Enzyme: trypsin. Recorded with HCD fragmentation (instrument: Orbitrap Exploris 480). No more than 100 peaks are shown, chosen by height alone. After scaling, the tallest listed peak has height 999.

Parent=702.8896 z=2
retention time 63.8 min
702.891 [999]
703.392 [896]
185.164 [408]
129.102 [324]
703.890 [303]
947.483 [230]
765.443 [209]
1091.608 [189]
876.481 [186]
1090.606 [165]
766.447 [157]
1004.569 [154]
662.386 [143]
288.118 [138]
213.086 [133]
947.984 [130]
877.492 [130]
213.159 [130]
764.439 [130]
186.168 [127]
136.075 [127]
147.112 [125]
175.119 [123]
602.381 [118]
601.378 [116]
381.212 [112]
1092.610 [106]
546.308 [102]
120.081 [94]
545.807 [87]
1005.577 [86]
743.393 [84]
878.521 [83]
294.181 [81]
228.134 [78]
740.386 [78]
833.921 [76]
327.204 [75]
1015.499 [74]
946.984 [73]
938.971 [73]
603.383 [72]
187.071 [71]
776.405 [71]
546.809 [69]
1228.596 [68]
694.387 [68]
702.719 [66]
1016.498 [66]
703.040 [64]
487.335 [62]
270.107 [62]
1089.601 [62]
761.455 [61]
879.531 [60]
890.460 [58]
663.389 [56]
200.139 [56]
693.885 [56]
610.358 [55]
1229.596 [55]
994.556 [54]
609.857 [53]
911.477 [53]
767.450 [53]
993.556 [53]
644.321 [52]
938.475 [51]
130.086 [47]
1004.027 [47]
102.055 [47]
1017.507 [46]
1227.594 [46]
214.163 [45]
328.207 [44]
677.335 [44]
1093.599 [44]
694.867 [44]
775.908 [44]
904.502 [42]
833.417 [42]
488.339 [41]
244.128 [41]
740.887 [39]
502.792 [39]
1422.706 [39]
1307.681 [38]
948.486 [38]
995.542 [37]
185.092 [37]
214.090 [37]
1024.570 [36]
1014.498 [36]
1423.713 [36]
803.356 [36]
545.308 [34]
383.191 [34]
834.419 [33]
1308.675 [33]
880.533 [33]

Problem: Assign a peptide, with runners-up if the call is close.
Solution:
1. GETLKDVPAISFK [0.99]

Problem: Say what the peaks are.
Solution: 147.112 (y1) | 294.181 (y2) | 381.212 (y3) | 662.386 (y6) | 761.455 (y7) | 876.481 (y8) | 1004.569 (y9) | 502.792 (y9++) | 609.857 (y11++) | 187.071 (b2) | 288.118 (b3) | 644.321 (b6) | 743.393 (b7) | 911.477 (b9) | 1024.570 (b10) | 129.102 (y1-H2O) | 130.086 (y1-NH3) | 270.107 (b3-H2O) | 383.191 (b4-H2O) | 693.885 (prec-H2O++) | 702.891 (prec++) | 102.055 (immonium E) | 120.081 (immonium F) | 610.358 (y11++ 13C) | 663.389 (y6 13C) | 694.387 (prec-H2O++ 13C) | 703.392 (prec++ 13C) | 703.890 (prec++ 13C2) | 1005.577 (y9 13C)
Probable second peptide in the scan: VINLDKDSEPDIYNAIKR (3+), giving 175.119 (y1) | 213.159 (b2) | 327.204 (b3) | 487.335 (y4) | 601.378 (y5) | 764.439 (y6) | 1089.601 (y9)